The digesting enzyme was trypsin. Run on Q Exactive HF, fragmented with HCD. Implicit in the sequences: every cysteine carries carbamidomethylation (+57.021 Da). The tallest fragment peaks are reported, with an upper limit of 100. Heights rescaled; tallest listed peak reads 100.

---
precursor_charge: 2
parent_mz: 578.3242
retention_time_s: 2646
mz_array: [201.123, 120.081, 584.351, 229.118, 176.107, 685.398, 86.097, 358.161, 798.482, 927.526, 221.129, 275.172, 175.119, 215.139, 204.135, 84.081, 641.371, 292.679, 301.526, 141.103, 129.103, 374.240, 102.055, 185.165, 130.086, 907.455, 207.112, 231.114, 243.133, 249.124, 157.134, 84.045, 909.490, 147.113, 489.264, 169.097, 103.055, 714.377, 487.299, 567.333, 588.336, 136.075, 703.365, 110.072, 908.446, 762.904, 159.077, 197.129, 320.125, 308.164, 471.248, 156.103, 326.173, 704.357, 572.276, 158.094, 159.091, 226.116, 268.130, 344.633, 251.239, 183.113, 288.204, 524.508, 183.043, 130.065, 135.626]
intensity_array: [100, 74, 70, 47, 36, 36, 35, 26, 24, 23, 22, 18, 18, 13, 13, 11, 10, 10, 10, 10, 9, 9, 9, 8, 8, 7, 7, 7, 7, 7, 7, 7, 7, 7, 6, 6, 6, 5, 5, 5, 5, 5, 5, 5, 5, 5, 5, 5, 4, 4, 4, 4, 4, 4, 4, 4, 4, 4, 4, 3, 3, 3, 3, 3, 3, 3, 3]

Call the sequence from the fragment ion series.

A neutral mass of 1154.634 Da follows from the precursor at m/z 578.3242 with charge 2+.

y series | from C-terminus | start H2O + H+ (19.018):
y1 175.119: +156.101 = R
y2 288.204: +113.085 = L/I
y4 487.299: +199.095 = a gap (could be A + Q, in either order)
y5 584.351: +97.052 = P
y6 685.398: +101.047 = T
y7 798.482: +113.084 = L/I
y8 927.526: +129.044 = E
Final y -> MH+: 228.12 = a gap (could be D + L/I, or E + V, in either order)

Reading from the N-terminal end, the b series starts at a proton (1.007):
b2 229.118: +228.111 = a gap (could be D + L/I, or E + V, or M + P, in either order)
b3 358.161: +129.043 = E
b4 471.248: +113.087 = L/I

So far the sequence reads <gap 228.111>ELTP<gap 199.095>LR, with masses in place of the unread parts. I and L are not distinguished.

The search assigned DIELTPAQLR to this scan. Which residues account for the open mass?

228.111: DI, 228.111 by calculation
199.095: AQ, 199.096 by calculation
Whole peptide: calculated 1154.630 Da, measured 1154.634.

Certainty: secure, 99%
Peak annotations: 201.12 a(2), 584.35 y(5), 229.12 b(2), 685.40 y(6), 86.10 imm L/I, 358.16 b(3), 798.48 y(7), 927.53 y(8), 175.12 y(1), 215.14 int(LT), 292.68 y(5) 2+, 141.10 int(PA-CO), 102.06 imm E, 243.13 int(IE), 84.05 imm E-H2O, 169.10 int(PA), 487.30 y(4), 197.13 int(LT-H2O), 471.25 b(4), 158.09 y(1)-NH3, 288.20 y(2)